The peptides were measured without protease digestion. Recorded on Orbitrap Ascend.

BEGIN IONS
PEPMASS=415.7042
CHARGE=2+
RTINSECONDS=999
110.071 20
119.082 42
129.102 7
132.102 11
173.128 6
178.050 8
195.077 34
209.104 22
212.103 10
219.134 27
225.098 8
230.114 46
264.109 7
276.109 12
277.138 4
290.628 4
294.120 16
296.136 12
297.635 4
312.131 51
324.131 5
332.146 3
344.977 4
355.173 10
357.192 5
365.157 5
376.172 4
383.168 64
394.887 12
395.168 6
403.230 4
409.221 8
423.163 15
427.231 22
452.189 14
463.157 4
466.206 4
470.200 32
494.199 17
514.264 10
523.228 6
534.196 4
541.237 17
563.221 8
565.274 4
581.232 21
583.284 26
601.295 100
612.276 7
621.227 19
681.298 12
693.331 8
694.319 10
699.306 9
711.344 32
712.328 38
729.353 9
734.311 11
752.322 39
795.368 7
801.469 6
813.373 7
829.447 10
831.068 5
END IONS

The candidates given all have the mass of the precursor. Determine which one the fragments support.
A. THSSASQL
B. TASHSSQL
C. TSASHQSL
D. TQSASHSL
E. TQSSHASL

The answer is TQSSHASL, option E. Matched b and y fragment ions: 3 for A, 3 for B, 5 for C, 8 for D and 10 for E.

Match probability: 99%
Fragment matches:
imm(H) 110.071
y1 132.102
internal HA 209.104
b2-H2O 212.103
y2 219.134
internal SH 225.098
b2 230.114
internal SSH-H2O 294.120
internal SHA 296.136
b6-H2O^2 297.635
internal SSH 312.131
internal SSHA 383.168
y4-H2O 409.221
y4 427.231
y5 514.264
b5-H2O 523.228
b5 541.237
y6-H2O 583.284
y6 601.295
b6 612.276
b7-H2O 681.298
b7 699.306
y7-H2O 711.344
y7-NH3 712.328
y7 729.353